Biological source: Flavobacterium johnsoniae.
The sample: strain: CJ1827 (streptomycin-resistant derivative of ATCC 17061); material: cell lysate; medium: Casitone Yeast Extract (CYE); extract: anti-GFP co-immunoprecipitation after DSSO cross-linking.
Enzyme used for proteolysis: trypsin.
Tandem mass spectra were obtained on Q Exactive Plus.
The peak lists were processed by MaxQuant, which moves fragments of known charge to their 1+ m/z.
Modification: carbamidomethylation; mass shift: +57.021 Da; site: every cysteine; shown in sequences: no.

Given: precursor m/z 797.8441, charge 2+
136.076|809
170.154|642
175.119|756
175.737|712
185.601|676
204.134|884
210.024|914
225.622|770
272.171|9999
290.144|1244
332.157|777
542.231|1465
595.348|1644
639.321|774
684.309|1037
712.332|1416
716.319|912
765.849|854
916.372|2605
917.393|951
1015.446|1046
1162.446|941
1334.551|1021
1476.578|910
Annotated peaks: y1 +R at 175.119; y2 +D at 290.144; y4 +HD at 542.231; y8 at 916.372; y9 +V at 1015.446; y12 +ATM[+15.9949] at 1334.551; y13 2+ +P at 716.319; b3 +YPA at 332.157; y13-CH4SO 2+ at 684.309; Y immonium at 136.076
First choice: YPATM[+15.9949]VTTGDHDDR (99%)
Formula: C65H99N19O26S; Mass error: +0.4 ppm; Bond coverage: 8 of 13; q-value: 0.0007; Measured neutral mass: 1593.674 Da; Order not fixed by the main ion series: T4-M5, T7-D10, H11-D12